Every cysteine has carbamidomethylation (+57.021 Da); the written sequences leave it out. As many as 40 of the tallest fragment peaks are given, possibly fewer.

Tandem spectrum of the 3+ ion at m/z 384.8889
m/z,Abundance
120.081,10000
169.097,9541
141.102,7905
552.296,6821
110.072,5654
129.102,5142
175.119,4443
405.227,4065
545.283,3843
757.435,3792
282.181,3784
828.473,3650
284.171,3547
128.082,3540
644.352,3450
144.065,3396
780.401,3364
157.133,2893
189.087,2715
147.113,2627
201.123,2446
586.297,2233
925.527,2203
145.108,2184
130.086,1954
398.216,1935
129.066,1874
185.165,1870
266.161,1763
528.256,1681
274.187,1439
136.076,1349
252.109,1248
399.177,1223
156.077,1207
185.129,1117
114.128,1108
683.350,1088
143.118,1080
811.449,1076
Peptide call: AGVPALVFNHK - very strong
Elemental formula: C54H85N15O13
Theoretical neutral mass: 1151.6451 Da
Error: -0.2 ppm
Bonds covered: 9 of 10
Measured neutral mass: 1151.645 Da
Stretches of unproven order: A1-G2
Identified fragments: 120.081 = imm. F | 110.072 = imm. H | 129.102 = y1-H2O+ | 545.283 = y4+ | 757.435 = y6+ | 282.181 = int. PAL | 828.473 = y7+ | 284.171 = y2+ | 644.352 = y5+ | 147.113 = y1+ | 925.527 = y8+ | 130.086 = y1-NH3+ | 398.216 = y3+ | 129.066 = b2+ | 266.161 = y2-H2O+ | 528.256 = y4-NH3+ | 399.177 = int. FNH | 811.449 = y7-NH3+

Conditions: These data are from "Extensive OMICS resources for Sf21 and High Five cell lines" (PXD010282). Species in the dataset: Spodoptera frugiperda and Trichoplusia ni. Conditions of this sample: strain: Sf21; material: cells; extract: tryptic peptides, high pH reversed-phase prefractionated; method: MaxQuant Andromeda peak list, HCD FTMS. The sample was digested using trypsin. Peaks come from MaxQuant's processed lists, in which most multiply charged fragments are given as 1+.